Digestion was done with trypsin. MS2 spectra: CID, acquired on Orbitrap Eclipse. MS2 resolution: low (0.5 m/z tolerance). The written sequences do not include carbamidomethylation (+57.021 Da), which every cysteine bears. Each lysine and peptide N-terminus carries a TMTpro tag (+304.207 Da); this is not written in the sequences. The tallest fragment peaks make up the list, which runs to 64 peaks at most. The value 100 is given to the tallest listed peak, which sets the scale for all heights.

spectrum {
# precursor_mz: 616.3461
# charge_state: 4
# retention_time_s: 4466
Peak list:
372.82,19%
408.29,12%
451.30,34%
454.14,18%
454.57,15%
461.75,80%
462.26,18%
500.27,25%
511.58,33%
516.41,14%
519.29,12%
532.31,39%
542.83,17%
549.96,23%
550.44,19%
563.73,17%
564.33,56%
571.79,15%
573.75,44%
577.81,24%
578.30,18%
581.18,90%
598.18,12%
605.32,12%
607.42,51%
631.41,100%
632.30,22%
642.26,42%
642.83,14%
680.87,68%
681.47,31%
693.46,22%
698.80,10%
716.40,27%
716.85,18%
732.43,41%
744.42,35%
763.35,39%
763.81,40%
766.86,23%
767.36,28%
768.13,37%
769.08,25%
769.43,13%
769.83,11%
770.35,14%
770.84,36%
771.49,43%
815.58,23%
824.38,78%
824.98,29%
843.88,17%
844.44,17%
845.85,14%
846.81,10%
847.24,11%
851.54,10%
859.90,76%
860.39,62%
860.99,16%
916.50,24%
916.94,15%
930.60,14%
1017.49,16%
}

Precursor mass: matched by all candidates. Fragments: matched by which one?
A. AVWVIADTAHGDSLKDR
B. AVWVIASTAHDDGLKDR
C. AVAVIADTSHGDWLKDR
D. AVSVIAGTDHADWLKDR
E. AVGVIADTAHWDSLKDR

Best fit: E
How many b and y ions does each candidate match? 5 for A, 3 for B, 2 for C, 5 for D and 20 for E.

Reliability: 99%
Assigned peaks:
m/z 516.41: b8²⁺
m/z 532.31: b3
m/z 573.75: y12³⁺
m/z 631.41: b4
m/z 632.30: b4+i
m/z 680.87: y8²⁺
m/z 716.40: y9²⁺ or a5
m/z 744.42: b5
m/z 766.86: y10²⁺
m/z 770.84: b12²⁺
m/z 815.58: b6
m/z 824.38: y11²⁺
m/z 859.90: y12²⁺
m/z 916.50: y13²⁺
m/z 930.60: b7